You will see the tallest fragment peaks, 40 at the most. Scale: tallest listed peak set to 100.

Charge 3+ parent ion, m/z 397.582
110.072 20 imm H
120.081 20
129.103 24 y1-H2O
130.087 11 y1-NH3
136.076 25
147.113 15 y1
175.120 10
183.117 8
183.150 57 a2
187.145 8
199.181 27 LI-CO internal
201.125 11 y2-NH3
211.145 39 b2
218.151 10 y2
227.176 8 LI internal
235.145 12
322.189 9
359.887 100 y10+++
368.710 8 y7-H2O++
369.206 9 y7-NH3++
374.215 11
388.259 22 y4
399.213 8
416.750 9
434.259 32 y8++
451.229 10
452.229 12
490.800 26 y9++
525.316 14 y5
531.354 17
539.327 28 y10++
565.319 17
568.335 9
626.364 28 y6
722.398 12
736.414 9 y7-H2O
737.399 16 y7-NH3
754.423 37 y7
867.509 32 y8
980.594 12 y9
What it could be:
* LPLIQTHGLAK (prob. 99%)
Mods: none
Intensity explained: 75%
Taxon: Nitratidesulfovibrio vulgaris

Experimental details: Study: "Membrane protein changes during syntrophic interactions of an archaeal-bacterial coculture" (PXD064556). The study covers Nitratidesulfovibrio vulgaris str. Hildenborough and Methanococcus maripaludis S2. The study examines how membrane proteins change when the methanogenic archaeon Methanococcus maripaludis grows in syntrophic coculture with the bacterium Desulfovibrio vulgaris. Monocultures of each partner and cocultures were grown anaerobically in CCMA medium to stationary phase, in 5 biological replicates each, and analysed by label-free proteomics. Conditions of this sample: material: whole cells; medium: CCMA medium, anaerobic, 37 °C; time: stationary phase. The proteins underwent trypsin digestion. Acquired on Orbitrap Exploris 480 with HCD.